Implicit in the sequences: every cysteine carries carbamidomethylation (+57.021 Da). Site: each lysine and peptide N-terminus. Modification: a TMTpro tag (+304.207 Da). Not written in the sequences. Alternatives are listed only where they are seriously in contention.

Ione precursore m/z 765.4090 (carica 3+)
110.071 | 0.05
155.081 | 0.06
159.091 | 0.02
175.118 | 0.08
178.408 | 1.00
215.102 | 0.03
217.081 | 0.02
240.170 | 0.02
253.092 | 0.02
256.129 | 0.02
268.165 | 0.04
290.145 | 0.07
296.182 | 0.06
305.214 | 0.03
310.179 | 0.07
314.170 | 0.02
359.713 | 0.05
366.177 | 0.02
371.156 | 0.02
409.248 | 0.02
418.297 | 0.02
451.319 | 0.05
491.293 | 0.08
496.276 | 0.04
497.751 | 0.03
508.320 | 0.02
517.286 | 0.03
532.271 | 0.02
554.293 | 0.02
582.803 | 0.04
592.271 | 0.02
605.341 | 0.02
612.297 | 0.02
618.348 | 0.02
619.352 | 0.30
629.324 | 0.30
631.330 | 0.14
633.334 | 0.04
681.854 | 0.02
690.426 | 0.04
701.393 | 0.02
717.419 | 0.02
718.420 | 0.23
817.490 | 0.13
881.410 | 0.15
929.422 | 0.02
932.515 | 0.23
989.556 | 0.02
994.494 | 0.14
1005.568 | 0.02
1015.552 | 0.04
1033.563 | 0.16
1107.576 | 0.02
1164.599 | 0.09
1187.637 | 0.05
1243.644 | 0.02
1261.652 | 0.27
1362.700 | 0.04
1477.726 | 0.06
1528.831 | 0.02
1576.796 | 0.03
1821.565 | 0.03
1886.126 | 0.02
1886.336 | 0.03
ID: WQVVDTPGILDHPLEDR [99%]
Modifications: only the fixed ones
Chemical formula: C97[13C]7H161N25[15N]2O31
Theoretical neutral mass: 2293.2027 Da
Cleavages seen: 15 of 16
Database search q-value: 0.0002
Source protein: GTP-binding protein 4 (GTPBP4, Q9BZE4)
Residues: 217-233
Taxon: Homo sapiens
Measured neutral mass: 2293.205 Da
Stretches of unproven order: L14-E15
Assignments:
110.071 | 0.05 = immonium H
155.081 | 0.06 = int. PG
159.091 | 0.02 = immonium W
175.118 | 0.08 = y(1)
178.408 | 1.00 = ?
215.102 | 0.03 = int. VD
217.081 | 0.02 = int. DT
240.170 | 0.02 = ?
253.092 | 0.02 = int. DH
256.129 | 0.02 = int. TPG
268.165 | 0.04 = int. PGI
290.145 | 0.07 = y(2)
296.182 | 0.06 = ?
305.214 | 0.03 = cleaved tag
310.179 | 0.07 = ?
314.170 | 0.02 = int. VVD
359.713 | 0.05 = ?
366.177 | 0.02 = int. LDH
371.156 | 0.02 = int. DTPG
409.248 | 0.02 = ?
418.297 | 0.02 = ?
451.319 | 0.05 = ?
491.293 | 0.08 = b(1)
496.276 | 0.04 = int. PGILD
497.751 | 0.03 = y(8)²⁺
508.320 | 0.02 = ?
517.286 | 0.03 = ?
532.271 | 0.02 = y(4)
554.293 | 0.02 = y(9)²⁺
582.803 | 0.04 = y(10)²⁺
592.271 | 0.02 = ?
605.341 | 0.02 = ?
612.297 | 0.02 = y(5)-NH3
618.348 | 0.02 = ?
619.352 | 0.30 = b(2)
629.324 | 0.30 = y(5)
631.330 | 0.14 = y(11)²⁺
633.334 | 0.04 = int. PGILDH
681.854 | 0.02 = y(12)²⁺
690.426 | 0.04 = a(3)
701.393 | 0.02 = b(3)-NH3
717.419 | 0.02 = ?
718.420 | 0.23 = b(3)
817.490 | 0.13 = b(4)
881.410 | 0.15 = y(7)
929.422 | 0.02 = ?
932.515 | 0.23 = b(5)
989.556 | 0.02 = ?
994.494 | 0.14 = y(8)
1005.568 | 0.02 = a(6)
1015.552 | 0.04 = b(6)-H2O
1033.563 | 0.16 = b(6)
1107.576 | 0.02 = y(9)
1164.599 | 0.09 = y(10)
1187.637 | 0.05 = b(8)
1243.644 | 0.02 = y(11)-H2O
1261.652 | 0.27 = y(11)
1362.700 | 0.04 = y(12)
1477.726 | 0.06 = y(13)
1528.831 | 0.02 = b(11)
1576.796 | 0.03 = y(14)
1821.565 | 0.03 = ?
1886.126 | 0.02 = ?
1886.336 | 0.03 = ?

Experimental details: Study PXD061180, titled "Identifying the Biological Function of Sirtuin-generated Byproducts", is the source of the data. The sample was prepared from Homo sapiens. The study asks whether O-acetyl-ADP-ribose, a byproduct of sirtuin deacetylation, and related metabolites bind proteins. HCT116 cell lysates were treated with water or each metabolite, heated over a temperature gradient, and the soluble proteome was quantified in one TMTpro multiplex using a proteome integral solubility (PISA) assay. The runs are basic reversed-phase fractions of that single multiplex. The peptides come from proteins digested with trypsin. Precursors were fragmented using HCD; instrument: Orbitrap Fusion Lumos.